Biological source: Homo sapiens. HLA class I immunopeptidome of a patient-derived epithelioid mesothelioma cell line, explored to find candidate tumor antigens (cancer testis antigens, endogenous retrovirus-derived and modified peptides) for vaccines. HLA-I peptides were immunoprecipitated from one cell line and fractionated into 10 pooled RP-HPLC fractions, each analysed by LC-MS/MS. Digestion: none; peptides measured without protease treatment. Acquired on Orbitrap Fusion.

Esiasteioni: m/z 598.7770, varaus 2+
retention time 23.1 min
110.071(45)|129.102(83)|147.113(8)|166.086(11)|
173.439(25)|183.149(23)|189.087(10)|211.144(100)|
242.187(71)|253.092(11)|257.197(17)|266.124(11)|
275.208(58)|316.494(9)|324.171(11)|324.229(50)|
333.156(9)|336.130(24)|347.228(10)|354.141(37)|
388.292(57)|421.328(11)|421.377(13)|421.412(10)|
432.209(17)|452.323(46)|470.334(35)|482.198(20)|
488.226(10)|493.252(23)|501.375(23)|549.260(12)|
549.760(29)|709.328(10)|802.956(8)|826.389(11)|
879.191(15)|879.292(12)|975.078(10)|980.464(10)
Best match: SEHQINHQGF (prob. 99%)
Calculated monoisotopic mass: 1195.5370 Da
Share of listed intensity explained: 20%
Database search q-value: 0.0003
From protein: Carbonic anhydrase-related protein 11 (CA11, O75493)
Measured neutral mass: 1195.539 Da
Ion assignments: 110.071 = H immonium | 166.086 = y(1) | 189.087 = a(2) | 333.156 = y(3)-H2O | 336.130 = b(3)-H2O | 354.141 = b(3) | 482.198 = b(4) | 488.226 = y(4) | 709.328 = b(6) | 826.389 = y(7)-NH3 | 980.464 = y(8)